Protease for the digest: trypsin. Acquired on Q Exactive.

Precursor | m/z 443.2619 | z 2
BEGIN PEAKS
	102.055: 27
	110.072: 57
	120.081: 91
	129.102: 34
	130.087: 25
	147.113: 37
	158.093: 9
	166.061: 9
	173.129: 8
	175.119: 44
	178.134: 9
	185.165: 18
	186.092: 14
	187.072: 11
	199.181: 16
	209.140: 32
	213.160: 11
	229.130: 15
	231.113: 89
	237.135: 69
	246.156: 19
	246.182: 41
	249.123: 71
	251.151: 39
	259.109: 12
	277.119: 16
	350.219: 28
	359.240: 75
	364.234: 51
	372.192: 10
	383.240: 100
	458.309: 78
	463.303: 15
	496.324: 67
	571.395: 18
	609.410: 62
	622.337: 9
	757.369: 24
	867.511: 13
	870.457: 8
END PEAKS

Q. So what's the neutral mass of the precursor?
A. Subtract 1.00728 from the m/z and multiply the result by 2: 884.509 Da.

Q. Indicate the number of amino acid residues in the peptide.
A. It contains 7 residues.

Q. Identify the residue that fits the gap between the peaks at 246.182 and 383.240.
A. A difference of 137.058 is observed; it matches histidine (H), residue mass 137.059.

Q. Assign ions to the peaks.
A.
mz,ion
383.240,y3
120.081,Imm-F
249.123,a2
237.135,int HV
496.324,y4
609.410,y5
110.072,Imm-H
364.234,int LIH
246.182,y2
251.151,int IH
147.113,y1
129.102,y1-18
209.140,int HV-28
350.219,int IHV
102.055,a1
130.087,y1-17
277.119,b2
463.303,int LIHV
259.109,b2-18
372.192,b3-18
622.337,b5-18

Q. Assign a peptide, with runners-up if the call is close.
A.
#1 EFLIHVK	99%

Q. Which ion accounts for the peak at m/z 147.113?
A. It is y1 at m/z 147.113: the last residue (K), charge 1+.

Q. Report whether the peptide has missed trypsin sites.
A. None.

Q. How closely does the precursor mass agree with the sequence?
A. The theoretical m/z is 443.2633, which gives an error of -3.1 ppm.